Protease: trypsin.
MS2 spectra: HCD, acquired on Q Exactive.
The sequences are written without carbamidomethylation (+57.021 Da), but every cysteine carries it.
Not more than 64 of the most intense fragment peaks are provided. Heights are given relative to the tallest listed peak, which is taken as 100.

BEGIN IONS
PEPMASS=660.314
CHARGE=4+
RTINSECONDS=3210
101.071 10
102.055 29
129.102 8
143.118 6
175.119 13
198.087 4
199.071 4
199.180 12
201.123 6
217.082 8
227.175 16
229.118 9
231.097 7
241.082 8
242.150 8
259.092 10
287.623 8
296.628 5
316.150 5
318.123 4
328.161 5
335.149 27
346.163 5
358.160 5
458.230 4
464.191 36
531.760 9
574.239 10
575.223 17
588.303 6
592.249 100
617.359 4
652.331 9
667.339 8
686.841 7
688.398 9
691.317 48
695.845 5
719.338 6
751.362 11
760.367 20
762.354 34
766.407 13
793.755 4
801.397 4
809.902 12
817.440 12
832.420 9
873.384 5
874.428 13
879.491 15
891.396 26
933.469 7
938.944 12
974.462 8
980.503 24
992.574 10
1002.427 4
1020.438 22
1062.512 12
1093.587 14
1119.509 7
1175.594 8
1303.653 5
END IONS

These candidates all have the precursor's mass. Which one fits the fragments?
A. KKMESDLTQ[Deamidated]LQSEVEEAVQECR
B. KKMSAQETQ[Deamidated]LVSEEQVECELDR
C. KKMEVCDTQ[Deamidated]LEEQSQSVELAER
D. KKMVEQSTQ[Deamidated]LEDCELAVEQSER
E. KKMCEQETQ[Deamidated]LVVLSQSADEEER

A (KKMESDLTQ[Deamidated]LQSEVEEAVQECR). Counting the matched b and y ions gives 27 for A, 2 for B, 4 for C, 4 for D and 2 for E.

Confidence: 0.99
Peak identities: 101.071 Imm-Q; 102.055 Imm-E; 129.102 b2++; 175.119 y1; 199.071 int. ES-H2O; 201.123 int. DL-CO; 217.082 int. ES; 229.118 int. DL; 231.097 int. TQ[Deamidated]; 241.082 int. EE-H2O; 242.150 int. LQ; 259.092 int. EE; 287.623 y4-H2O++; 296.628 y4++; 316.150 int. SDL; 318.123 y2-NH3; 335.149 y2; 346.163 y5++; 358.160 int. EVE; 458.230 b8-H2O++; 464.191 y3; 531.760 b9++; 574.239 y4-H2O; 575.223 y4-NH3; 588.303 b10++; 592.249 y4; 652.331 b11++; 686.841 b12-H2O++; 691.317 y5; 695.845 b12++; 719.338 b6; 751.362 b13-H2O++; 760.367 b13++; 762.354 y6; 809.902 b14++; 832.420 b7; 873.384 y7-H2O; 874.428 b15++; 891.396 y7; 933.469 b8; 938.944 b16++; 974.462 b17++; 1002.427 y8-H2O; 1020.438 y8; 1062.512 b9; 1119.509 y9; 1175.594 b10; 1303.653 b11